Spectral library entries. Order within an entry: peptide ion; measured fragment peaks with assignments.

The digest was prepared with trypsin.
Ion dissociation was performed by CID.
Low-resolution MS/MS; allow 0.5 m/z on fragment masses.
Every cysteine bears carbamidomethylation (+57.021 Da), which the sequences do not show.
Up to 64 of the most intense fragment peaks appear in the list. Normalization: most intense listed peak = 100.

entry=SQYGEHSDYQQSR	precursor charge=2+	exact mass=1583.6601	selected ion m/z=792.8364
mass,height [%],Annotation
437.0,21,
452.9,14,
468.0,39,
504.1,9,
518.3,9,y4
524.8,14,
540.3,33,
566.1,23,
574.8,16,
603.5,15,
612.7,23,
613.7,10,
623.1,10,
645.9,29,
660.6,18,
676.8,14,
681.2,44,y5
682.1,10,y5 isotope
685.3,52,y11++
686.0,18,
691.1,18,
693.6,15,
694.9,29,
702.3,47,b6
703.4,14,b6 isotope
706.5,18,
711.3,44,
726.2,15,
735.3,15,
738.0,26,
740.1,32,
743.4,21,
749.2,14,
751.3,14,
752.1,22,
753.1,30,
754.5,9,
756.3,10,
757.1,96,
757.9,24,
759.3,12,
762.0,18,
766.3,36,
767.3,15,
769.9,15,
772.5,11,
774.2,58,
775.2,100,
776.2,22,
783.8,64,p-H2O++
820.2,9,
832.4,27,
833.6,26,
883.3,29,y7
884.2,18,y7 isotope
890.2,11,
904.2,29,b8
910.1,10,
911.7,12,
1008.2,12,
1020.2,16,
1021.2,17,
1067.5,9,b9
1116.1,10,
Confidence: 99%

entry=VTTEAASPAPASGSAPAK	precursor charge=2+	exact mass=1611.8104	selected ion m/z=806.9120
mass,height [%],Annotation
315.0,6,y3
421.0,32,
422.1,14,
423.1,9,
435.1,12,
436.0,6,
436.9,10,
478.0,6,
518.9,12,
537.4,7,
547.9,6,
571.1,12,
573.2,7,b6
596.1,10,
597.1,8,
606.3,5,
617.3,7,y7
624.2,14,
642.3,25,b7-H2O
643.1,7,b7-H2O isotope
660.2,12,b7
706.6,13,
708.3,5,
724.9,17,
733.9,8,
735.2,6,
742.6,8,
754.4,6,
755.4,8,
756.5,7,
757.7,17,y17++
758.4,9,
760.3,6,
765.1,5,
766.0,10,
771.2,9,
772.2,12,
773.0,10,
779.2,10,
780.0,8,
785.3,15,y9
786.3,8,y9 isotope
788.3,11,
789.1,44,
790.1,6,
798.0,27,p-H2O++
828.4,7,b9
953.5,100,y11
954.5,32,y11 isotope
955.4,8,
996.5,5,b11
999.5,8,
1000.5,6,
1040.5,46,y12
1041.5,23,y12 isotope
1094.6,40,y13-NH3
1095.5,22,y13-NH3 isotope
1111.6,16,y13
1112.5,11,y13 isotope
1176.5,6,
1182.5,6,y14
1193.4,6,
1298.6,12,b15
1299.8,8,b15 isotope
Confidence: 99%

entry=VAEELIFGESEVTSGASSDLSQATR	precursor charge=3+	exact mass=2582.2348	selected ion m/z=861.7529
mass,height [%],Annotation
459.9,21,
460.9,25,
475.2,32,y4
477.8,20,
538.0,42,
556.0,57,
562.2,38,y5
573.0,19,
580.0,19,
611.9,48,
612.9,48,
655.3,36,b6
694.1,20,
703.0,20,b13++
747.8,20,
754.5,23,
755.4,20,
764.1,19,
780.2,51,
790.3,24,y7
791.4,20,
793.1,25,
795.1,20,
799.0,22,
802.4,42,b7
803.8,27,
810.6,54,b16++
812.3,22,
824.1,35,
826.3,31,
842.1,49,
843.2,84,
844.1,100,
845.0,44,
847.0,26,
849.8,61,
850.8,24,
852.6,31,
877.3,23,y8
882.5,19,y18-H2O++
883.4,24,
891.6,43,y18++
955.6,41,
956.5,47,
963.2,32,
964.8,77,y19++
965.7,45,
988.5,36,b9
1002.5,22,b20-H2O++
1011.6,27,b20++
1013.6,25,
1021.3,28,y20++
1022.4,29,
1032.8,18,
1034.1,26,
1055.1,26,b21++
1081.3,26,
1092.5,19,y11
1154.6,100,b23++
1166.9,23,
1205.1,65,b24++
1206.1,28,
1281.8,22,
1303.6,32,b12
Confidence: 99%